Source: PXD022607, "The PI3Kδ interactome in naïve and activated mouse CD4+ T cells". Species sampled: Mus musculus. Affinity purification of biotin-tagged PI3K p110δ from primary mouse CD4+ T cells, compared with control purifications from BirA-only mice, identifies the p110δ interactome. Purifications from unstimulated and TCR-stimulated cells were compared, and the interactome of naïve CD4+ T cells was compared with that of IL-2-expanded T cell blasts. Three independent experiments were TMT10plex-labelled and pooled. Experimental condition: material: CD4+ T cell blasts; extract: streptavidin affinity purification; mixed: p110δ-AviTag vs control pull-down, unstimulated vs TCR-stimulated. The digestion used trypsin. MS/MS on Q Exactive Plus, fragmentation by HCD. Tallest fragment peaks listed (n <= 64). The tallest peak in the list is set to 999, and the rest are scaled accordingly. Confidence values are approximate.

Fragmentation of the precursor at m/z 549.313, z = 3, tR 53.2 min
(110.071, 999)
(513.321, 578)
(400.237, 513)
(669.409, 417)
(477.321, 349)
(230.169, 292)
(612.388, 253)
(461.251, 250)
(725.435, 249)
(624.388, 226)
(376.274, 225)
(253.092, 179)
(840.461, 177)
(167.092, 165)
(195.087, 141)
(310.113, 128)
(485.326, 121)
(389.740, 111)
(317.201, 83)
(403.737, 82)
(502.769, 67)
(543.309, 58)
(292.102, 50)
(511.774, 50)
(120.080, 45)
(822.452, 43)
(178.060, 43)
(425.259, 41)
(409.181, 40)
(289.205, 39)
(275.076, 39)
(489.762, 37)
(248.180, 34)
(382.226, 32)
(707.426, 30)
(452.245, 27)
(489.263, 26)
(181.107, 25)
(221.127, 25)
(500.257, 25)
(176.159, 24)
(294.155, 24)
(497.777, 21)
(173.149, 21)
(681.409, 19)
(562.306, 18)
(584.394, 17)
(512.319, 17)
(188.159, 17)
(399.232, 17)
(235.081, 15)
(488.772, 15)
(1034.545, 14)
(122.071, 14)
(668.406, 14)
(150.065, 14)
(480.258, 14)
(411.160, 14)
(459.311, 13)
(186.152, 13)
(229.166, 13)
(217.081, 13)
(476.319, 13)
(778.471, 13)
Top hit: (+229.16)-ST(-18.01)LVGHDTFTK(+229.16)
Assignment confidence: good, 85%
Molecular formula: C69[13C]8H122N16[15N]2O21
Explained intensity: 89%
Cleavages seen: 10 of 10
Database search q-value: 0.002
Protein's organism: Streptomyces avidinii
Labelled peaks: {"imm. H": 110.07, "imm. F": 120.08, "int. GH-CO": 167.09, "int. GH": 195.09, "int. DT": 217.08, "intact tag": 230.17, "int. HD": 253.09, "a1": 289.21, "int. VGH": 294.16, "int. GHD": 310.11, "b1": 317.20, "y1": 376.27, "b2-H2O": 382.23, "b2": 400.24, "b6++": 403.74, "int. VGHD": 409.18, "int. GHDT": 411.16, "b7-H2O++": 452.25, "y2-H2O": 459.31, "b7++": 461.25, "y2": 477.32, "y6-H2O++": 480.26, "a3": 485.33, "y6++": 489.26, "b8-H2O++": 502.77, "b8++": 511.77, "b3": 513.32, "p-H2O+++": 543.31, "a4": 584.39, "b4": 612.39, "y3": 624.39, "b5": 669.41, "y4-H2O": 707.43, "y4": 725.44, "y5-H2O": 822.45, "y5": 840.46, "y7": 1034.55}